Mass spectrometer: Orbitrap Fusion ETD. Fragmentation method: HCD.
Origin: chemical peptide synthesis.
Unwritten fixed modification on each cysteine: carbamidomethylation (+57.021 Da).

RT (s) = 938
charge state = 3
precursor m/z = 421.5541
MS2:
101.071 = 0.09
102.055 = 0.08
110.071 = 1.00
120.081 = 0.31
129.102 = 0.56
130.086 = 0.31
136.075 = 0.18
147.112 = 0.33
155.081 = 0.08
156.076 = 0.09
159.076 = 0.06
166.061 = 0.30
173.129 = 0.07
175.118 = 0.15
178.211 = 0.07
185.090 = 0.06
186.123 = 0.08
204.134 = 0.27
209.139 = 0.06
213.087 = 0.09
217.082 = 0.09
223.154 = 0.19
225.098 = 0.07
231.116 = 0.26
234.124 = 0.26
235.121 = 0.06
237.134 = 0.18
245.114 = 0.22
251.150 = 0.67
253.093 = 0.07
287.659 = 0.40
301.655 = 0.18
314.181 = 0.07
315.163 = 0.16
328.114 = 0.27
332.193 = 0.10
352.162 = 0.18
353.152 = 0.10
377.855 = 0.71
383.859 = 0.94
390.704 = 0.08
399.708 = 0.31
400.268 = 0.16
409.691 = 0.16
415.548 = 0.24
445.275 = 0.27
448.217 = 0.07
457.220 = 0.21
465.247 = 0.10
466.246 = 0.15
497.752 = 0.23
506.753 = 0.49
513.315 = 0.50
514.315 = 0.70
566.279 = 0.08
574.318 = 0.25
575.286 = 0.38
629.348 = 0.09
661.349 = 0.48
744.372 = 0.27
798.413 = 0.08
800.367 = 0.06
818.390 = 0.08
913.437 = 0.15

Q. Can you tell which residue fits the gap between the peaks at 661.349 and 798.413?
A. The step is 137.064; histidine (H) has residue mass 137.059 and matches it.

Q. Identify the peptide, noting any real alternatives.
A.
1. LHVDHSELQGK (prob. 99%)

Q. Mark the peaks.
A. 110.071 -> imm. H, 383.859 -> y10³⁺, 251.150 -> b2, 129.102 -> y1-H2O, 506.753 -> y9²⁺, 661.349 -> y6, 287.659 -> y5²⁺, 575.286 -> y10²⁺, 147.112 -> y1, 130.086 -> y1-NH3, 399.708 -> y7²⁺, 445.275 -> y4, 204.134 -> y2, 574.318 -> y5, 415.548 -> precursor-H2O³⁺, 497.752 -> y9-H2O²⁺, 457.220 -> y8²⁺, 223.154 -> a2, 352.162 -> int(HVD), 301.655 -> b5²⁺, 237.134 -> int(HV), 409.691 -> b7²⁺, 315.163 -> y3-NH3, 913.437 -> y8, 465.247 -> b4, 332.193 -> y3, 217.082 -> int(SE), 101.071 -> imm. Q, 798.413 -> y7, 390.704 -> y7-H2O²⁺, 102.055 -> imm. E, 186.123 -> y2-H2O, 818.390 -> b7, 566.279 -> y10-H2O²⁺, 225.098 -> int(HS), 448.217 -> y8-H2O²⁺, 314.181 -> y3-H2O, 253.093 -> int(DH), 209.139 -> int(HV-CO), 800.367 -> b7-H2O